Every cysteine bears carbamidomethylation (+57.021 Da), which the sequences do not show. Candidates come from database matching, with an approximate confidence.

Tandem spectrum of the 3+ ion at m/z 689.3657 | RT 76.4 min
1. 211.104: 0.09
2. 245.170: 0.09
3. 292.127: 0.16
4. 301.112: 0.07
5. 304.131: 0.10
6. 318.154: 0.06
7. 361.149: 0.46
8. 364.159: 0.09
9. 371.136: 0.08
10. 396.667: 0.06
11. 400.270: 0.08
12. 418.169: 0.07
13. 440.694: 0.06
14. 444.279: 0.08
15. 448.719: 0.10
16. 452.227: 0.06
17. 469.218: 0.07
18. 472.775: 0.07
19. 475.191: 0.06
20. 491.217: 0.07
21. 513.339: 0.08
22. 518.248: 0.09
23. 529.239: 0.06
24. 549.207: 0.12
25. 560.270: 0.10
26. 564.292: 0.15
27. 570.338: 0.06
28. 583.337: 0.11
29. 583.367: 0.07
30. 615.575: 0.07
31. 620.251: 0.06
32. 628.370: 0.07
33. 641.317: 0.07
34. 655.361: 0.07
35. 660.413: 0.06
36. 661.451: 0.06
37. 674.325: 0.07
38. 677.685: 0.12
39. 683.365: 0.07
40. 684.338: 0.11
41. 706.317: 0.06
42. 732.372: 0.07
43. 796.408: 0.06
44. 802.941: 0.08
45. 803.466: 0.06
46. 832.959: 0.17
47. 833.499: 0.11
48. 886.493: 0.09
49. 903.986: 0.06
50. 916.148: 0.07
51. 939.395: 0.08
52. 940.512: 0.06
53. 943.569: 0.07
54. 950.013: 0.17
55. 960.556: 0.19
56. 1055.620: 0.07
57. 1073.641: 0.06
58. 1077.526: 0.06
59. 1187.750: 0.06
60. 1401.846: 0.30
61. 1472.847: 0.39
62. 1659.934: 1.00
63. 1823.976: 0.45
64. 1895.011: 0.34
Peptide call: GNAYGMANTLLQTAFLRPK
Estimated confidence: 90%
Mods: none | Elemental formula: C92H148N26O26S | Backbone bonds with an ion: 7 of 18 | Precursor neutral mass: 2065.075 Da | Order taken from the database: G1-N2, Y4-M6, A7-L10, Q12-A14, F15-L16, R17-K19
Peak annotations:
AYG internal 292.127
y3+ 400.270
y5+ 660.413
p-H2O+++ 683.365
y16-NH3++ 903.986
y8+ 960.556
y9-H2O+ 1055.620
y9+ 1073.641
y13+ 1472.847
y16+ 1823.976
y17+ 1895.011

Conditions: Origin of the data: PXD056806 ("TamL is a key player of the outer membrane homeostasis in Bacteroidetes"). Sample species: Flavobacterium johnsoniae. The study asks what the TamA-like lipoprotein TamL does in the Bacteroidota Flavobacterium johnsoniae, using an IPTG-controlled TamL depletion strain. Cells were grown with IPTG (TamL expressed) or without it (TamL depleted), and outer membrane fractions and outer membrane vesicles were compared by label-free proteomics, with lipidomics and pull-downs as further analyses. The sample: medium: CYE medium. Protease used: trypsin. The peptides were measured on timsTOF Pro.